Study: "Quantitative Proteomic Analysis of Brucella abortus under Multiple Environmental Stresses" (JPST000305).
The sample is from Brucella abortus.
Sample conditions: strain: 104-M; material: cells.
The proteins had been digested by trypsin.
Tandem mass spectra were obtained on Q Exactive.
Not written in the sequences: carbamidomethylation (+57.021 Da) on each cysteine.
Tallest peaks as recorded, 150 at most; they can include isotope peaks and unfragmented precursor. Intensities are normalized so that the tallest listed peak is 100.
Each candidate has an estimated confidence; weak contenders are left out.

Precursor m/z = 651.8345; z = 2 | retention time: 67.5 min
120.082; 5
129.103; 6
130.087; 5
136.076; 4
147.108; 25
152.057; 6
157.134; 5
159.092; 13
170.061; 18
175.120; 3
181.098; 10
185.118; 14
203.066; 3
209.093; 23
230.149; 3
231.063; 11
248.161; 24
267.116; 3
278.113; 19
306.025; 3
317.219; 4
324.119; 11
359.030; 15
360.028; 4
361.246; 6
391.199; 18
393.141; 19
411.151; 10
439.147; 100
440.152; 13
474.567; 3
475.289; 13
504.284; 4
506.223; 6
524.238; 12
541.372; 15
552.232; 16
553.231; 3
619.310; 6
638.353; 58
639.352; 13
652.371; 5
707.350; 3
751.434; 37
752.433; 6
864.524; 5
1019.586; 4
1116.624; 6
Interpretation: [Gln->pyro-Glu]-QPDDLIYNITK (99%)
Modified residues: cyclisation to pyroglutamate on the N-terminus | Chemical formula: C59H91N13O20 | Calculated monoisotopic mass: 1301.6503 Da | Precursor mass error: +3.2 ppm | Explained intensity: 70% | Protein: 31 kDa immunogenic protein (bcsP31, P0A3T3) | Protein positions: 270-280 | Organism: Brucella abortus | Neutral mass: 1301.654 Da | Stretches of unproven order: Q1-P2, T10-K11
Fragment ions: 129.103 (y1-18); 130.087 (y1-17); 136.076 (Imm-Y); 181.098 (a2); 203.066 (int(DD-28)); 209.093 (b2); 230.149 (y2-18); 231.063 (int(DD)); 248.161 (y2); 278.113 (int(YN)); 324.119 (b3); 361.246 (y3); 391.199 (int(IYN)); 411.151 (a4); 439.147 (b4); 440.152 (b4 isotope); 475.289 (y4); 504.284 (int(LIYN)); 524.238 (a5); 552.232 (b5); 553.231 (b5 isotope); 638.353 (y5); 639.352 (y5 isotope); 751.434 (y6); 752.433 (y6 isotope); 864.524 (y7)